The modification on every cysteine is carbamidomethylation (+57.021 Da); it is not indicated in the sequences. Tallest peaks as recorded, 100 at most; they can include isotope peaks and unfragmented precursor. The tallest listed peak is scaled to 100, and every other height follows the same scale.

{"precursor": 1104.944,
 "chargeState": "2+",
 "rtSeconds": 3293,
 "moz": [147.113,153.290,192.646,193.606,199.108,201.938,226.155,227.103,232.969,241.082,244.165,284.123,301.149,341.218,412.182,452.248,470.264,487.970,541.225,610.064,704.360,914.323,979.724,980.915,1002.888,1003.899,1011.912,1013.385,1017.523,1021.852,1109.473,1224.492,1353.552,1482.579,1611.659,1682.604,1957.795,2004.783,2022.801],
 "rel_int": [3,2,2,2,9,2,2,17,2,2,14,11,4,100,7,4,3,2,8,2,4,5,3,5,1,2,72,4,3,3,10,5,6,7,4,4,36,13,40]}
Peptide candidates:
* DAPEGQEEEDEEM(ox)SFEPPK: 99%
Calculated monoisotopic mass: 2207.8689 Da; Cleavages seen: 12 of 18; From protein: Male fertility factor kl3 (kl-3, A8Y5B7); Residues: 2840-2858
Peak labels: 341.22 = y(3) | 1011.91 = y(17)²⁺ | 2022.80 = y(17) | 227.10 = int. PE | 244.17 = y(2) | 2004.78 = y(17)-H2O | 284.12 = b(3) | 1109.47 = y(9) | 199.11 = int. PE-CO | 541.23 = int. PEGQE | 1482.58 = y(12) | 412.18 = int. PEGQ | 1353.55 = y(11) | 1224.49 = y(10) | 704.36 = y(6) | 452.25 = y(4)-H2O | 1611.66 = y(13) | 470.26 = y(4) | 147.11 = y(1) | 226.16 = y(2)-H2O | 1002.89 = y(17)-H2O²⁺

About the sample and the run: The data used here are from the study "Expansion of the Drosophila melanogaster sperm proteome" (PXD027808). Sampled organism(s): Drosophila melanogaster. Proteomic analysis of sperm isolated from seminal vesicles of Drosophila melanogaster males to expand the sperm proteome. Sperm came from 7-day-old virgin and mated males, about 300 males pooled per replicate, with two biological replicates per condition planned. Sample details: strain: w1118; material: sperm from seminal vesicles; time: 7 days old; medium: cornmeal medium. Proteolysis: trypsin. Data were collected on Q Exactive.